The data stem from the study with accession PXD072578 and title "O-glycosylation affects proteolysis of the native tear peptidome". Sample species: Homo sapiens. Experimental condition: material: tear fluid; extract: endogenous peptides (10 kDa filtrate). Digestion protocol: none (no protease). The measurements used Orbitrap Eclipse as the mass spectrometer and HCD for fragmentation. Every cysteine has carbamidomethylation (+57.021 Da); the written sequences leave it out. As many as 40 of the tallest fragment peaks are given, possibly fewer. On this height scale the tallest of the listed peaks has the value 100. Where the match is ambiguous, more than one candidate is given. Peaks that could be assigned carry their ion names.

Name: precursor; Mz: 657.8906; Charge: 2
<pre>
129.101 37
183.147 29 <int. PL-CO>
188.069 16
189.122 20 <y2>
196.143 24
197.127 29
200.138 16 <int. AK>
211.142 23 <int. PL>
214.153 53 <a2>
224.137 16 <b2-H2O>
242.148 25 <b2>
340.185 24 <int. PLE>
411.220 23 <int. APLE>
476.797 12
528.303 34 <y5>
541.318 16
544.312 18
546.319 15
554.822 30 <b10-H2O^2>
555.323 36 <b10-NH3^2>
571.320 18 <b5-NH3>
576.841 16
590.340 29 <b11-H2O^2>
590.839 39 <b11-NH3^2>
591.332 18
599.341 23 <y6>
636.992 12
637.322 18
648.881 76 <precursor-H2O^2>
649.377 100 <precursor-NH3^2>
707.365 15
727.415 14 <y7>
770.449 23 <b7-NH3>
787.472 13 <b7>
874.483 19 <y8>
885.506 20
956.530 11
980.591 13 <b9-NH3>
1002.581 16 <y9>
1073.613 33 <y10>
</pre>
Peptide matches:
* QLAKFKAPLEAV, probability 0.90
Formula: C62H103N15O16 | Mass error: -3.1 ppm | Cleavages seen: 7 of 11 | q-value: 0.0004 | Species: Homo sapiens | Neutral mass: 1313.767 Da | Residues the ladder does not order: Q1-L2, P8-E10, A11-V12